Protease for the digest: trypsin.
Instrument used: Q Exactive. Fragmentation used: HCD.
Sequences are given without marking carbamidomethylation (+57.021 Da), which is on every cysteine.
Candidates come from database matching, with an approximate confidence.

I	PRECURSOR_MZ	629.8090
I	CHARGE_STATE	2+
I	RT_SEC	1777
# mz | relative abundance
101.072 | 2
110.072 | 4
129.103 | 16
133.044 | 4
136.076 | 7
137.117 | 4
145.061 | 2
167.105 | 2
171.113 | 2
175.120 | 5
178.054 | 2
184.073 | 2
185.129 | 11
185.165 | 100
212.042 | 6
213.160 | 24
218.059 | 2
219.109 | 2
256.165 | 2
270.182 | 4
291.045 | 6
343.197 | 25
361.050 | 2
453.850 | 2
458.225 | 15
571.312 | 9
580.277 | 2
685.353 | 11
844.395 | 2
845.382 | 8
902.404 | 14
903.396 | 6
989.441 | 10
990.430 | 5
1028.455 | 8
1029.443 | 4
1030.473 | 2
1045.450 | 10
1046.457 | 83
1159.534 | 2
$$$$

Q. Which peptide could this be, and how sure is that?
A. VIGSGCNLDSAR[Label:13C(6)15N(4)]
P(correct): 99%

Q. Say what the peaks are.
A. imm. C(cam) = 133.04 | internal-GS = 145.06 | internal-IG = 171.11 | y1 = 185.13 | a2 = 185.17 | b2 = 213.16 | internal-GC = 218.06 | y2 = 256.17 | b3 = 270.18 | y3 = 343.20 | y4 = 458.23 | y5 = 571.31 | y11++ = 580.28 | y6 = 685.35 | y7 = 845.38 | y8 = 902.40 | y9 = 989.44 | y10-H2O = 1028.46 | y10 = 1046.46 | y11 = 1159.53

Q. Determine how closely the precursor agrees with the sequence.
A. m/z calculated: 629.8078. Resulting error: +1.9 ppm.